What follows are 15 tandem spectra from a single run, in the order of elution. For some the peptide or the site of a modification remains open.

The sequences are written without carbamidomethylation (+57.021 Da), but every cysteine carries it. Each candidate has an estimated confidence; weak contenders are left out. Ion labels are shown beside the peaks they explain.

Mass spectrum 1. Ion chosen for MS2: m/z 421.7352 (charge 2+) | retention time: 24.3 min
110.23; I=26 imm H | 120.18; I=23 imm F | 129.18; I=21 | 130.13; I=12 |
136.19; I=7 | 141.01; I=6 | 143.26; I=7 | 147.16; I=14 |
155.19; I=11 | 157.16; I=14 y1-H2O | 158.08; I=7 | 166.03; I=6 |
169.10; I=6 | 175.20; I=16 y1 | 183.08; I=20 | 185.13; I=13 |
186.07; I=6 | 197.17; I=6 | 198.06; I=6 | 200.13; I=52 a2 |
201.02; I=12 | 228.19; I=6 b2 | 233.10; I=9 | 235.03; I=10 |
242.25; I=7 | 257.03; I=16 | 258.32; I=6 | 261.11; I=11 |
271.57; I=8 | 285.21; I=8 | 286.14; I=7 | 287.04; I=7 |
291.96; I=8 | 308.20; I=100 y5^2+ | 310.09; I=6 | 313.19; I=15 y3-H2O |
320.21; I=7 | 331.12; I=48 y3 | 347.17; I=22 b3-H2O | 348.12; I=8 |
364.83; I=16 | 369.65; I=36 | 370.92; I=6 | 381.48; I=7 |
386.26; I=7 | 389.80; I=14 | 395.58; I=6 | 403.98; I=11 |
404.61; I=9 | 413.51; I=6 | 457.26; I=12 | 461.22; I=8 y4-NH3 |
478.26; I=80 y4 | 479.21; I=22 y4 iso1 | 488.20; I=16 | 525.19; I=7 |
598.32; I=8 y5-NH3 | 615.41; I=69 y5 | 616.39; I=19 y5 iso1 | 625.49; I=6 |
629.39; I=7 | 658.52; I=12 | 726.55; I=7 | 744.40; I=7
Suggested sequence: NIHFGVR
Posterior probability: 0.80

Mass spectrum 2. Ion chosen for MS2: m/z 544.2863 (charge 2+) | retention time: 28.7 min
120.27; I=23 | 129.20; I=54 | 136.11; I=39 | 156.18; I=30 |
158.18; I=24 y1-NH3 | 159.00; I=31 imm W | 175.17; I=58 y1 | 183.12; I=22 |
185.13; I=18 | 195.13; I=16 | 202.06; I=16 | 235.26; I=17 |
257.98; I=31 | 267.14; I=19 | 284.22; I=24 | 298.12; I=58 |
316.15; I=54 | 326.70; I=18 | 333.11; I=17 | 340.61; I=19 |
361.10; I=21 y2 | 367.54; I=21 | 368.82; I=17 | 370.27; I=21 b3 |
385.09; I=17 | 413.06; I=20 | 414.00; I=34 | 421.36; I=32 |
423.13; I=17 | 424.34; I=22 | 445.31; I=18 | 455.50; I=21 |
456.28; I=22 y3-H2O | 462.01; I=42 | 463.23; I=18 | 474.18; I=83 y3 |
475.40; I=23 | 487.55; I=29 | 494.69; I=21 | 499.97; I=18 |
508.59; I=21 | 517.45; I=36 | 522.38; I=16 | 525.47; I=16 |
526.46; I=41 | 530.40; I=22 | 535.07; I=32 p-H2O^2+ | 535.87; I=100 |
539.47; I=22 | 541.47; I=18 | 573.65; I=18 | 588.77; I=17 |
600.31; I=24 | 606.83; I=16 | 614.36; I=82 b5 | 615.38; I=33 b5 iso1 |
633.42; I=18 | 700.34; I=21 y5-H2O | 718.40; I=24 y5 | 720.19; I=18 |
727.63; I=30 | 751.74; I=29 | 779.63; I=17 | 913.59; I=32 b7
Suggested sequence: VNREDLWR
Posterior probability: 0.65

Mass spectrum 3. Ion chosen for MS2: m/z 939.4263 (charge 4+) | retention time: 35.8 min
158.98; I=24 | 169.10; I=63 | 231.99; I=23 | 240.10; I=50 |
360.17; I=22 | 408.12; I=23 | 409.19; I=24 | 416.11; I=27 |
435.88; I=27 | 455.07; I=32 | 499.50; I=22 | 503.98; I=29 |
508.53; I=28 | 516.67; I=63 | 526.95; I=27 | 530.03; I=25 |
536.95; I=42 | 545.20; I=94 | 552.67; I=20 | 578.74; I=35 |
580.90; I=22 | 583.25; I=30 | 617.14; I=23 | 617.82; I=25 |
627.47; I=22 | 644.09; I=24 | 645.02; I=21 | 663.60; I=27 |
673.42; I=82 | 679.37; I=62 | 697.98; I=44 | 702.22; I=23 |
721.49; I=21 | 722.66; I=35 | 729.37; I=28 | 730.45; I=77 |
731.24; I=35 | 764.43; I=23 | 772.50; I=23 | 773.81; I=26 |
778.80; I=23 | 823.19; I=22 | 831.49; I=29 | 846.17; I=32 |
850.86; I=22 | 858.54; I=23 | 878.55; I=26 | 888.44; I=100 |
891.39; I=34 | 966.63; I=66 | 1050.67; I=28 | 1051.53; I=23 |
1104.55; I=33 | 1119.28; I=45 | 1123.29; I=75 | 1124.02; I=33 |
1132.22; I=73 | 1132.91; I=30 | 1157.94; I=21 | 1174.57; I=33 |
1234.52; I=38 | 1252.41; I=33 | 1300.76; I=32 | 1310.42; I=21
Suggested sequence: no confident match

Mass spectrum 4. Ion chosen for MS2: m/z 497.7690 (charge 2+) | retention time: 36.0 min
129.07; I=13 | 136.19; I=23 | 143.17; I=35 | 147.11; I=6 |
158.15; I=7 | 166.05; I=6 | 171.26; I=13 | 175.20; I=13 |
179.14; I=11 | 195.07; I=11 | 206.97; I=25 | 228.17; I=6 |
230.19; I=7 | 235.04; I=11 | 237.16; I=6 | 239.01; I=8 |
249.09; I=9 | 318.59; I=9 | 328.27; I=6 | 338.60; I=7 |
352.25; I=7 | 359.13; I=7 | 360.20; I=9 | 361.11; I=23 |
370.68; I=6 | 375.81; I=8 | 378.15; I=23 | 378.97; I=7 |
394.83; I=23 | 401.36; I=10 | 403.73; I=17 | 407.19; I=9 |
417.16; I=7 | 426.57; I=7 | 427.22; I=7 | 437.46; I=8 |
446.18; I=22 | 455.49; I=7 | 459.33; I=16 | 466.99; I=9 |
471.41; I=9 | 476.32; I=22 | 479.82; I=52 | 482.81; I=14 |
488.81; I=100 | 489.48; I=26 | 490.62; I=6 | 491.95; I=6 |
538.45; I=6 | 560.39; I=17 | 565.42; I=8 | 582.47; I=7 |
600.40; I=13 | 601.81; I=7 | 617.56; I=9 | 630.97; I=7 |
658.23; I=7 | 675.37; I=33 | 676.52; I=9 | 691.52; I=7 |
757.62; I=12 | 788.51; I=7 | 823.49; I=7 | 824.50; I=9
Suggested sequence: none found

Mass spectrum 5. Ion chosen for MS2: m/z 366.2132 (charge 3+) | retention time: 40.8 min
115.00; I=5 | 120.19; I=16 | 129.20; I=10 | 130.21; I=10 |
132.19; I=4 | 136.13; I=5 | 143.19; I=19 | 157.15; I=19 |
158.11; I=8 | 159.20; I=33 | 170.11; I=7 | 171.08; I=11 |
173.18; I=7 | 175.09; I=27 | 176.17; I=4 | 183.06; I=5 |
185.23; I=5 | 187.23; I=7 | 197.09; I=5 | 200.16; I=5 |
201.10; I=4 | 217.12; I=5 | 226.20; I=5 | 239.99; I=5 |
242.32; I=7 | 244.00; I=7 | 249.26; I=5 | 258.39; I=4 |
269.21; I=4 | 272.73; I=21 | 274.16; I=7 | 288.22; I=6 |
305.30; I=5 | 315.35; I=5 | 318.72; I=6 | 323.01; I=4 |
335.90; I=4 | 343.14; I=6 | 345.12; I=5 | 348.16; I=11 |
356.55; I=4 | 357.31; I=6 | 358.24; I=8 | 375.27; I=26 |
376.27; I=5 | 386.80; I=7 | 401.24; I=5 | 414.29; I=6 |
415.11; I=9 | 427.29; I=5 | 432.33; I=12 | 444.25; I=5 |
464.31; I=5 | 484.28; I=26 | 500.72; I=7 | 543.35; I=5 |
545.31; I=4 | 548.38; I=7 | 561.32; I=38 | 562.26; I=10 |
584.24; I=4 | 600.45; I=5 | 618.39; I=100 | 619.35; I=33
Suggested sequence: no peptide assigned

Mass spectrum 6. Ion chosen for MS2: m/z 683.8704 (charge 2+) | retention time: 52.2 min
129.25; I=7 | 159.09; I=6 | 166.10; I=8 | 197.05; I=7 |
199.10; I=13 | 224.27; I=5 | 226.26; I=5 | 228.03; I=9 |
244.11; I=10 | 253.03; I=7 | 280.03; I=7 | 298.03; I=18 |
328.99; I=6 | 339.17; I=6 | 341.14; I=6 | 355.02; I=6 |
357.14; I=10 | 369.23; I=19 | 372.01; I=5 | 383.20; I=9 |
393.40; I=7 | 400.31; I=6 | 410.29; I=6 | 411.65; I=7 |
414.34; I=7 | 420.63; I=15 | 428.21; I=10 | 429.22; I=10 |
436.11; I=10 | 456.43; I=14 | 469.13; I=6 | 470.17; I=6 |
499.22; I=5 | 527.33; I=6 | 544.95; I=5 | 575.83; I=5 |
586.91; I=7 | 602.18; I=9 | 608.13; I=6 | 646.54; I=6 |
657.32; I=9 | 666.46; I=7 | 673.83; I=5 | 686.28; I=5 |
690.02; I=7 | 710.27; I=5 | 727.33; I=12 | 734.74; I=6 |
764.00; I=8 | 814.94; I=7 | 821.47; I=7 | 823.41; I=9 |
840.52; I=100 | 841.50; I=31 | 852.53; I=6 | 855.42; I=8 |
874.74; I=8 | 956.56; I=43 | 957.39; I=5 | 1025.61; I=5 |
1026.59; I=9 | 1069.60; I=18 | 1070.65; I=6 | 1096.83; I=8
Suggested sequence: unidentified

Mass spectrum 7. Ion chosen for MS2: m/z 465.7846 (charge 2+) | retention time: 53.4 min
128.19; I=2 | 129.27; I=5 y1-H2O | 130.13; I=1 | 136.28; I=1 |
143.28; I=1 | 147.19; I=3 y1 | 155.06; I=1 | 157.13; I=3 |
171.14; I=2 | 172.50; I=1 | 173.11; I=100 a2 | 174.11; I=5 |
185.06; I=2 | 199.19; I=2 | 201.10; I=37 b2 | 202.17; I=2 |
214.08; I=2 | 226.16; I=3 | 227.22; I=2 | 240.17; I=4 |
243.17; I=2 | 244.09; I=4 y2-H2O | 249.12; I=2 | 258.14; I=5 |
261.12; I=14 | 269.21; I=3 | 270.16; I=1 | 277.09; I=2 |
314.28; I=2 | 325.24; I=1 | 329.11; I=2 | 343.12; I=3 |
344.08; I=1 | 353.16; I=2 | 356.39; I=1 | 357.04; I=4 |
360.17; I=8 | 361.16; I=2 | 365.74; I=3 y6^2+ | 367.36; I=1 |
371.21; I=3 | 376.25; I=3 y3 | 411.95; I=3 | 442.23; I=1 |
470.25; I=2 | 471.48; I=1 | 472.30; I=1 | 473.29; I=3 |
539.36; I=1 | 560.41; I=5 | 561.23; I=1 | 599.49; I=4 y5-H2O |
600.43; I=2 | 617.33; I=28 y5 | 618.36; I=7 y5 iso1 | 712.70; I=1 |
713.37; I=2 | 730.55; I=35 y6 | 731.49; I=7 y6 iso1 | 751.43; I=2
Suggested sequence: VTLKLNDK
Posterior probability: 0.60

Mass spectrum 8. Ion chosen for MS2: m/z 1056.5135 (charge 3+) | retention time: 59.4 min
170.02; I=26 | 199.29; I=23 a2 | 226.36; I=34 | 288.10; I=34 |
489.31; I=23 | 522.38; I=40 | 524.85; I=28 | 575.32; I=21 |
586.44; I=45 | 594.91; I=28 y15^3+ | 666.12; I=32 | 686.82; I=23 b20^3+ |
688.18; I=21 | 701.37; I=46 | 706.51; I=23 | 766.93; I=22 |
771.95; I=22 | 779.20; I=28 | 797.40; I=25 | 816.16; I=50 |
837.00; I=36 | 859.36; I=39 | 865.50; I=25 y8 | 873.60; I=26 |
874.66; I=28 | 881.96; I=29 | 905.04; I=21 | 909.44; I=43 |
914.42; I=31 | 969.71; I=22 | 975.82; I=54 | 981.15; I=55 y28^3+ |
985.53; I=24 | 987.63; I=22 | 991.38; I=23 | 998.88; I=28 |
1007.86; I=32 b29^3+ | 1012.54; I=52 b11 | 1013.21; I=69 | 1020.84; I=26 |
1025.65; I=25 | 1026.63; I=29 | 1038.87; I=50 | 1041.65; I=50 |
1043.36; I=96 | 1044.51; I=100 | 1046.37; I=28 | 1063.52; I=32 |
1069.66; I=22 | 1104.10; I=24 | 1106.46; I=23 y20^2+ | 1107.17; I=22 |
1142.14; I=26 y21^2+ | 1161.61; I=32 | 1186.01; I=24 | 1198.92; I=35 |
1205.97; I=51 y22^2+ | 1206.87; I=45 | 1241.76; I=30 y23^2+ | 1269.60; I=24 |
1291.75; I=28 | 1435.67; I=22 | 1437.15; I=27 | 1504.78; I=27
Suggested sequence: LLAGTQTAQAGTSQGYDHTRDEGGFWASLK at M+1
Posterior probability: 0.25

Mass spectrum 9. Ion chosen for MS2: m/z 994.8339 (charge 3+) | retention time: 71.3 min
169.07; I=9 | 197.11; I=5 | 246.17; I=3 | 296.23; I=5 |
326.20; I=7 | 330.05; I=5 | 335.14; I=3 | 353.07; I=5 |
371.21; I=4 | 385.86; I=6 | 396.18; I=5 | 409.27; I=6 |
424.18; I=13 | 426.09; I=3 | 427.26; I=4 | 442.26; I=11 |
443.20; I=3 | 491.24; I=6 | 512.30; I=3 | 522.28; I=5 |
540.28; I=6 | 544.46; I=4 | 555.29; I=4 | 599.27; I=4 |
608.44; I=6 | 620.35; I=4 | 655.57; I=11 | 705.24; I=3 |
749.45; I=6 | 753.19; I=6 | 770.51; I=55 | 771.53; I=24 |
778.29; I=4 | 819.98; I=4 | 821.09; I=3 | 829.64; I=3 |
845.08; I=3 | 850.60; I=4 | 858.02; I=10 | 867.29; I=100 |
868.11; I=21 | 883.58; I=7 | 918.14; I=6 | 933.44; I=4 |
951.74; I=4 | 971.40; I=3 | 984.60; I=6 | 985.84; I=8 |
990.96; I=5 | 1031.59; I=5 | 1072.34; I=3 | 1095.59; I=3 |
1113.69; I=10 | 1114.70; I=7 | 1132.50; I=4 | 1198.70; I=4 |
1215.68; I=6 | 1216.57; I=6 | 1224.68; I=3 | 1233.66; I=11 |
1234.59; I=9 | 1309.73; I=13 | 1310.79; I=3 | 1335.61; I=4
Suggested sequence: not identified

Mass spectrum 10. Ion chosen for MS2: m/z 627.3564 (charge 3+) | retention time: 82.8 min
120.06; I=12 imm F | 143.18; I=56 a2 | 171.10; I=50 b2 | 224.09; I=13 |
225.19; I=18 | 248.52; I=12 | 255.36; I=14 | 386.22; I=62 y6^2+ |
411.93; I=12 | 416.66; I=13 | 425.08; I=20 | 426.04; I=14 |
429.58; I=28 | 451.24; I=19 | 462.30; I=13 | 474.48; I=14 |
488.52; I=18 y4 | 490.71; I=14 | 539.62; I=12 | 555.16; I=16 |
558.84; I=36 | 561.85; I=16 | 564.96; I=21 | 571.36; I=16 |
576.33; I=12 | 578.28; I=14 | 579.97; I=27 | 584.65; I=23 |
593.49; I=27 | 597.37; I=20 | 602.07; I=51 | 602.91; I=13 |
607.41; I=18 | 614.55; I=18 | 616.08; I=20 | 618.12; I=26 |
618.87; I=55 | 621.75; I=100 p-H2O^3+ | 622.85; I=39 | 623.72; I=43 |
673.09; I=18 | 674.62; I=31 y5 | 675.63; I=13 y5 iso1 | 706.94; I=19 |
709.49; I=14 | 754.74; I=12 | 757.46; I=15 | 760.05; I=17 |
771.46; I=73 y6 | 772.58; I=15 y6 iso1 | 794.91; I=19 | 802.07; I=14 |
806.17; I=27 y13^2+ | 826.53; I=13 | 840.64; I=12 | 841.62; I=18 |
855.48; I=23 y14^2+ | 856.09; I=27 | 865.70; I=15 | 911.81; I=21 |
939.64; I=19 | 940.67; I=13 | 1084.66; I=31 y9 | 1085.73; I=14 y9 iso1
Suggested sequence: AVVFQNHSLLPWLTVR
Posterior probability: 0.80

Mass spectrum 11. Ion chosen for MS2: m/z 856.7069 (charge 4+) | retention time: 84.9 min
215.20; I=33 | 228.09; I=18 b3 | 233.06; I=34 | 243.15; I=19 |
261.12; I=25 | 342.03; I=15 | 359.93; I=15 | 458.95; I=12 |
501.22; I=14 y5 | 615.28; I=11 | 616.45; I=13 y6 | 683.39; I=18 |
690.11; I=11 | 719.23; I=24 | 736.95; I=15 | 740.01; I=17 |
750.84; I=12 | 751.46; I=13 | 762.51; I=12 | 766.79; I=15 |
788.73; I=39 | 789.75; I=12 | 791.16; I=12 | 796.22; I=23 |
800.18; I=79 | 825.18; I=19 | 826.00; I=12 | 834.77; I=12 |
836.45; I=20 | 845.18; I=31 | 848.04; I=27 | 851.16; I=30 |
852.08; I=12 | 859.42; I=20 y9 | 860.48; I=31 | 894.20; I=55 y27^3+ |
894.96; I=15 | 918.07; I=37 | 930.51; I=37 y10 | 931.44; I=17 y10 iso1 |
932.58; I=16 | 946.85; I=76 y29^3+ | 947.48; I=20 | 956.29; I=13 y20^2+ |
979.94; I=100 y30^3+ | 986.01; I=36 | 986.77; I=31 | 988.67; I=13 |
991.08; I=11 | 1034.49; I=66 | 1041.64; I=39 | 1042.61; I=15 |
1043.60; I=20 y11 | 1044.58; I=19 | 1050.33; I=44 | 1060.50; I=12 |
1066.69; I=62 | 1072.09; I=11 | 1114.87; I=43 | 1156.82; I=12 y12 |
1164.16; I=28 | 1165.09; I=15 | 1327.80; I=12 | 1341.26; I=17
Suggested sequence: AGVPYVSAPVFGRPDAAEKGALNIIAAGDDAAIAR
Posterior probability: 0.90

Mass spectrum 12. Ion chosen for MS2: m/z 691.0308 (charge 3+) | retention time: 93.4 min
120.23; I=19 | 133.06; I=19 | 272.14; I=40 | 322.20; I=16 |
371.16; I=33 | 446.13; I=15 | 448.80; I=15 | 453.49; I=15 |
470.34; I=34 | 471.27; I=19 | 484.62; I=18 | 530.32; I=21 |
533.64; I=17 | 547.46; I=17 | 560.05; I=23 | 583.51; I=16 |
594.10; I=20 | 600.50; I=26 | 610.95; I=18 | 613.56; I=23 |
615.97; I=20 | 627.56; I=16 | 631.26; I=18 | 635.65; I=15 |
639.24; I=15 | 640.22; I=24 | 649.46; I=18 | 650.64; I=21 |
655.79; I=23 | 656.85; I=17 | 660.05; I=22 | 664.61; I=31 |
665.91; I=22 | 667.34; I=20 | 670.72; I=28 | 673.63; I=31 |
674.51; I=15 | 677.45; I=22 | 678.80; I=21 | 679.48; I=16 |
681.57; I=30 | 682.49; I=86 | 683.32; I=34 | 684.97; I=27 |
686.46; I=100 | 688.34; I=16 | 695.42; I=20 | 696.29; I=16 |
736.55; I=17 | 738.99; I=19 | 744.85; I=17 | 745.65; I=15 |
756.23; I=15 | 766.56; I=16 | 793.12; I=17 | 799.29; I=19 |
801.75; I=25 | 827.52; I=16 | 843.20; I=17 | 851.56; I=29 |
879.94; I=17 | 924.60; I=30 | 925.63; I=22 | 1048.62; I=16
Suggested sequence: unknown

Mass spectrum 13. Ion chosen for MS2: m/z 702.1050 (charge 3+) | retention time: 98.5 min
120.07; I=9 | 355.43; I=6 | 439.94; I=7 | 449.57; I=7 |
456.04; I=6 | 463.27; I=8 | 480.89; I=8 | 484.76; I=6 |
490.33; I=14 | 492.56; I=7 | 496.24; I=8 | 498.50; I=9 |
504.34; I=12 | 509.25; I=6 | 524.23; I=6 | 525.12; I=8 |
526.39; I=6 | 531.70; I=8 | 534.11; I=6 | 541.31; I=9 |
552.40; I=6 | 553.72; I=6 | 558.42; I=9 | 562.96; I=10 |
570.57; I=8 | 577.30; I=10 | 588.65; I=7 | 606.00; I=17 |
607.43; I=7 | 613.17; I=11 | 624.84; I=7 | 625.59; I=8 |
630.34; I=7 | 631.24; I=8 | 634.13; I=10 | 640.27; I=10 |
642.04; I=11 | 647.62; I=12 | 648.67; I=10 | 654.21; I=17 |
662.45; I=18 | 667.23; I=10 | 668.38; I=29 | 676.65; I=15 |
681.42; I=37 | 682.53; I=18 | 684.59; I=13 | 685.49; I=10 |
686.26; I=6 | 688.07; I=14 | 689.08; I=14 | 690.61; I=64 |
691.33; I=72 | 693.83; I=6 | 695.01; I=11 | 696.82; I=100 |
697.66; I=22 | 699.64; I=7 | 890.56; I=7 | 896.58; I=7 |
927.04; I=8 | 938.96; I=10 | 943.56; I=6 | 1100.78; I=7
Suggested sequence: unassigned

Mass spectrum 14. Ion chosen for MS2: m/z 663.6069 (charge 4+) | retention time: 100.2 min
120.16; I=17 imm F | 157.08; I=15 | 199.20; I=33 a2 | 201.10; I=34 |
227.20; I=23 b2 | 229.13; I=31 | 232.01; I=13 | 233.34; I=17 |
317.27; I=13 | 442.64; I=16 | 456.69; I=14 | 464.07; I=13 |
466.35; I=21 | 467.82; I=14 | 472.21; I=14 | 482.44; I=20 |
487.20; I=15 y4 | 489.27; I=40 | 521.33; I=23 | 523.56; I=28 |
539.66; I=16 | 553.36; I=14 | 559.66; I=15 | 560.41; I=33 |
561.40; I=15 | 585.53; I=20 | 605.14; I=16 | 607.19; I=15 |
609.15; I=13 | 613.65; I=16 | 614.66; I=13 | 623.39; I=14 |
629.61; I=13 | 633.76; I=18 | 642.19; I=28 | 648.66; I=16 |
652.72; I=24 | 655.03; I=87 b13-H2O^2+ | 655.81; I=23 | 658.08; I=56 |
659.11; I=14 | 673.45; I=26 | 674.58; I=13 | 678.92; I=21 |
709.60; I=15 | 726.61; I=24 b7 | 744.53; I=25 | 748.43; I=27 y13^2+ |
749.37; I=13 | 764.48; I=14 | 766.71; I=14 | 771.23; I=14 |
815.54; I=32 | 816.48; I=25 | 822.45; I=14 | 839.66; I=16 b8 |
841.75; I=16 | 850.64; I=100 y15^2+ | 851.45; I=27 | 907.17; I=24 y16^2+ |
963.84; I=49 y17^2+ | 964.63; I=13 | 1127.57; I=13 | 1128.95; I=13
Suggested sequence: ILGLDTLLIGFGLDDDRIHSPNEK
Posterior probability: 0.50

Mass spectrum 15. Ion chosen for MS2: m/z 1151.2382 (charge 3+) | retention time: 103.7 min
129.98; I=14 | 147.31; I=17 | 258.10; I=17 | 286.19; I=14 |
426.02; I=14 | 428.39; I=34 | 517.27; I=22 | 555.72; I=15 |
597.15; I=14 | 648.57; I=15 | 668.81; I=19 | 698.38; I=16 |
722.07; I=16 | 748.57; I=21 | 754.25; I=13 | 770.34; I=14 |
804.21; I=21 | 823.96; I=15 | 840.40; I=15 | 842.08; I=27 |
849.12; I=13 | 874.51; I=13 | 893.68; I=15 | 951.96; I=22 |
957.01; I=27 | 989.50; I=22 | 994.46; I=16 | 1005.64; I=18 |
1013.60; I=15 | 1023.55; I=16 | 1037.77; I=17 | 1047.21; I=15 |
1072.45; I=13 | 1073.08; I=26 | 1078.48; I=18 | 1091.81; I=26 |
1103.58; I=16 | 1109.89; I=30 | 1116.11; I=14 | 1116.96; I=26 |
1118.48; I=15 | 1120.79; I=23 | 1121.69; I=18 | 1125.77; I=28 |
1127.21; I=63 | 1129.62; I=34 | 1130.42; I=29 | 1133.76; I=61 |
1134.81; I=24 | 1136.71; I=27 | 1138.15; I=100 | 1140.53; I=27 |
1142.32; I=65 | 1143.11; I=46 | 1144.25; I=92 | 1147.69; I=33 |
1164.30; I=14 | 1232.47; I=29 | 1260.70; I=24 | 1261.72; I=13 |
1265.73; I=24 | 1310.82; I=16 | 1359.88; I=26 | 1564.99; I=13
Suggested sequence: unassigned

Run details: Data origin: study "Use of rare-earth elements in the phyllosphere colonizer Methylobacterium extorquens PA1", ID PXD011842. The material is from Methylorubrum extorquens PA1. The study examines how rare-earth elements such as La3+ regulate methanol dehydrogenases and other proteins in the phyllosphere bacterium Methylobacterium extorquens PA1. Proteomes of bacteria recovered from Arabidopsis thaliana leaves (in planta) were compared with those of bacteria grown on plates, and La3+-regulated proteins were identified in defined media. Recorded for this sample: strain: PA1; material: bacterial cells; setting: in planta (Arabidopsis thaliana phyllosphere). The protein sample was treated with trypsin for digestion. Setup: Orbitrap Fusion, HCD. Fragments were measured at unit resolution, so match them within 0.5 m/z.